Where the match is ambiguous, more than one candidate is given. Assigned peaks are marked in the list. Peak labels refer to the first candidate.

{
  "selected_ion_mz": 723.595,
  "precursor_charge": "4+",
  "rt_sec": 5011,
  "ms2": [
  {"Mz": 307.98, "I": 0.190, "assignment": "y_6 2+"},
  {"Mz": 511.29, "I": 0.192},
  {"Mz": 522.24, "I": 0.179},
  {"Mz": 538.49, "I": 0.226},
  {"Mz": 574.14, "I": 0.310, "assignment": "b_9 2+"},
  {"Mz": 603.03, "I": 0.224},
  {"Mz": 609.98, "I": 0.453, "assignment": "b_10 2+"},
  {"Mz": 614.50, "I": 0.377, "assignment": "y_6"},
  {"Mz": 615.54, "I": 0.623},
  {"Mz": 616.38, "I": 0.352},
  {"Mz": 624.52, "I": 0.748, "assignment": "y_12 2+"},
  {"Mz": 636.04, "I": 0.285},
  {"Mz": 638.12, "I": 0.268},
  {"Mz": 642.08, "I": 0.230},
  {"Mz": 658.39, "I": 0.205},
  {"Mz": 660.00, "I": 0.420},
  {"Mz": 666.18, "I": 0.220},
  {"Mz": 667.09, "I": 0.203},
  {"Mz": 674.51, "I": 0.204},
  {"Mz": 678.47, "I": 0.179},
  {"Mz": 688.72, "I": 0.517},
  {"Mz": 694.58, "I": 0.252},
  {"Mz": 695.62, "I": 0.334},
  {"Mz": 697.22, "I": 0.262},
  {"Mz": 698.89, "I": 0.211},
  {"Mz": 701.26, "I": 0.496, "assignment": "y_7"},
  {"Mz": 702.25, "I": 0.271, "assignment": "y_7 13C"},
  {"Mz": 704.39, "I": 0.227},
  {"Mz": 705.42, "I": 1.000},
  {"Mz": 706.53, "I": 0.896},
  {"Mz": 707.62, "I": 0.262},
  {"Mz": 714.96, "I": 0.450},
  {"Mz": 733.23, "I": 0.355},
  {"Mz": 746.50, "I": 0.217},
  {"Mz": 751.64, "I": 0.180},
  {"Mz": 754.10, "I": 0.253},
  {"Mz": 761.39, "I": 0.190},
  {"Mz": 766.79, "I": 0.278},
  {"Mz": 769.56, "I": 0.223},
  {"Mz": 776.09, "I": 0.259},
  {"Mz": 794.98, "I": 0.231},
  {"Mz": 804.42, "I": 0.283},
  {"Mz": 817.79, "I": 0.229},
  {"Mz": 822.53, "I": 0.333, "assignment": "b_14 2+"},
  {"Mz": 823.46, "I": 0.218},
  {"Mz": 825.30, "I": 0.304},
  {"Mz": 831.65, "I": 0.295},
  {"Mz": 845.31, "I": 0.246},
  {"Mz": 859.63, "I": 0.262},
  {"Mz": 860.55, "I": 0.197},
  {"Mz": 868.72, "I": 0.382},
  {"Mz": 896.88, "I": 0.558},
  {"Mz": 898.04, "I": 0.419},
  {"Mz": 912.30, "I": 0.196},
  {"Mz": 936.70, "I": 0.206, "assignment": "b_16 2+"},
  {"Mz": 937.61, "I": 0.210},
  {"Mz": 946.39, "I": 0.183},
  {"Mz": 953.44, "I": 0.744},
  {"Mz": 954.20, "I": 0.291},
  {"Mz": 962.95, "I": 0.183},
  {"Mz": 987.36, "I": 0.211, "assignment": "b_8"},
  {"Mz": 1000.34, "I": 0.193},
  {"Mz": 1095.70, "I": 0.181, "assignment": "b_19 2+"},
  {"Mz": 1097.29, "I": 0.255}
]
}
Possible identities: {"LDNLHSC[+57.0215]FC[+57.0215]ALQALIDSC[+57.0215]ASPASLAR selected as M+1": "75%", "LDNLHSC[+57.0215]FC[+57.0215]ALQ[+0.9840]ALIDSC[+57.0215]ASPASLAR": "10%"}
Either deamidation, or the instrument picked a heavier isotope.
Observed mass: 2890.351 Da (M+1 peak)

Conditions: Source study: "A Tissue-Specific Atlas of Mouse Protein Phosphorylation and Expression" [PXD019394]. Derived from Mus musculus. Sample details: run type: fraction series; material: brain; extract: whole proteome, in-gel tryptic digest; fraction: 8. Enzyme: trypsin. Instrument: LTQ Orbitrap (fragmentation by CID). Fragment m/z values are accurate only to about 0.5.